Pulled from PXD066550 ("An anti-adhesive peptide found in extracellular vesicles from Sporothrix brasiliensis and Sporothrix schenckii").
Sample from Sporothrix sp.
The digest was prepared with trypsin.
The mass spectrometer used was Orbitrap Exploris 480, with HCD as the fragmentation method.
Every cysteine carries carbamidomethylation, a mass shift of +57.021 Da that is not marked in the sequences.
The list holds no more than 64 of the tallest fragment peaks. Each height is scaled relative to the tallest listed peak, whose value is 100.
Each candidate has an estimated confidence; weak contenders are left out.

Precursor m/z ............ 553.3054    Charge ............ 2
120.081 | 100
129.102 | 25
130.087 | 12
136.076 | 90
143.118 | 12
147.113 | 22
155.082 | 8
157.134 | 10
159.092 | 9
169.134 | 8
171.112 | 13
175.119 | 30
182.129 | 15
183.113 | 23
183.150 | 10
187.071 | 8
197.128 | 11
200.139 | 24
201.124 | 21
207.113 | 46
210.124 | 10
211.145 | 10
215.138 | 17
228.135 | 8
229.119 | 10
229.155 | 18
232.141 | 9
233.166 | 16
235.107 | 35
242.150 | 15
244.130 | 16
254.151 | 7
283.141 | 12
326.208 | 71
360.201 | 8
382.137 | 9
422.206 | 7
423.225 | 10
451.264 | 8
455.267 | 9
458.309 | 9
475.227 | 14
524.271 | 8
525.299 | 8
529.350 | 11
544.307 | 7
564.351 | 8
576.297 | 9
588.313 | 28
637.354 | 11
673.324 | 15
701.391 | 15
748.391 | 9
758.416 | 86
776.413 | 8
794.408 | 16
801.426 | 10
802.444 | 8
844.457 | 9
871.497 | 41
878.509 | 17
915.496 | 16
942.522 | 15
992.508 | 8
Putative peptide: YAIGLLNEGR
Assignment confidence: 99%
Formula: C49H80N14O15 | Calculated monoisotopic mass: 1104.5928 Da | Precursor mass error: +3.2 ppm | Measured neutral mass: 1104.596 Da | Order not fixed by the main ion series: N7-E8
Labelled peaks:
175.119 → y1
232.141 → y2
475.227 → y4
588.313 → y5
701.391 → y6
758.416 → y7
871.497 → y8
942.522 → y9
235.107 → b2
207.113 → a2
544.307 → p-H2O(2+)
242.150 → int. AIG
136.076 → immonium Y